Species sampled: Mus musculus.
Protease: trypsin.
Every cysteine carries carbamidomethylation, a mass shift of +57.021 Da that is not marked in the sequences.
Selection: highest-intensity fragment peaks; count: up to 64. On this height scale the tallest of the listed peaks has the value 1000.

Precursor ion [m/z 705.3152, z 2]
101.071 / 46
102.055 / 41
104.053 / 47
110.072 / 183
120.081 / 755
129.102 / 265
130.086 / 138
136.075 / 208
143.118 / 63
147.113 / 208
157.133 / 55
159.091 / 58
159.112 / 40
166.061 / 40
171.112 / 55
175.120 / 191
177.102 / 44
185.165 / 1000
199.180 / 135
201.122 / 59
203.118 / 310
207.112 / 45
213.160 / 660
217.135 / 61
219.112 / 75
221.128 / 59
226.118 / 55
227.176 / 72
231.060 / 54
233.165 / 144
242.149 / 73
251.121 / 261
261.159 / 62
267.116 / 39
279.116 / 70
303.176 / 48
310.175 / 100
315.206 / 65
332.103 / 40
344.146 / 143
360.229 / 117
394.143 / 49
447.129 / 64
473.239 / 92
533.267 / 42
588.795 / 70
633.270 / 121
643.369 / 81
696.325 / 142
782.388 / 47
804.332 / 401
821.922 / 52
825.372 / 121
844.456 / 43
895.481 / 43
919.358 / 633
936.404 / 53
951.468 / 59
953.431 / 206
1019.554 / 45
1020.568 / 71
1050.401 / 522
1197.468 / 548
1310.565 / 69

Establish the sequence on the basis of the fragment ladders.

Since the precursor at m/z 705.3152 has charge 2+, its neutral mass is 1408.616 Da.

y series | from C-terminus | start H2O + H+ (19.018):
y1 147.113: +128.095 = K
y2 310.175: +163.062 = Y
y3 473.239: +163.064 = Y
y4 633.270: +160.031 = C(+57.02)
y6 804.332: +171.062 = perhaps G + N (order unknown)
y7 919.358: +115.026 = D
y8 1050.401: +131.043 = M
y9 1197.468: +147.067 = F
The gap from the last y ion to the whole peptide (MH+) is 212.16, which corresponds to perhaps L/I + V (order unknown)

Start at 1.007 (a proton) and follow the b series from the N-terminus:
b2 213.160: +212.153 = perhaps L/I + V (order unknown)
b3 360.229: +147.069 = F

Sequence with mass gaps: <212.153>FMD<171.062>CYYK.

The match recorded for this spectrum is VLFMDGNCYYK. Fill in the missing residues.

212.153 = VL (calculated 212.152)
171.062 = GN (calculated 171.064)
The whole peptide comes to 1408.616 Da, against 1408.616 measured.

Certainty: 99%
Interpreted peaks:
mz,ion
104.053,imm M
120.081,imm F
129.102,y1-H2O
130.086,y1-NH3
136.075,imm Y
147.113,y1
185.165,a2
213.160,b2
233.165,internal-LF-CO
251.121,internal-FM-CO
261.159,internal-LF
279.116,internal-FM
310.175,y2
332.103,internal-GNC
360.229,b3
394.143,internal-FMD
447.129,internal-DGNC
473.239,y3
633.270,y4
804.332,y6
919.358,y7
1050.401,y8
1197.468,y9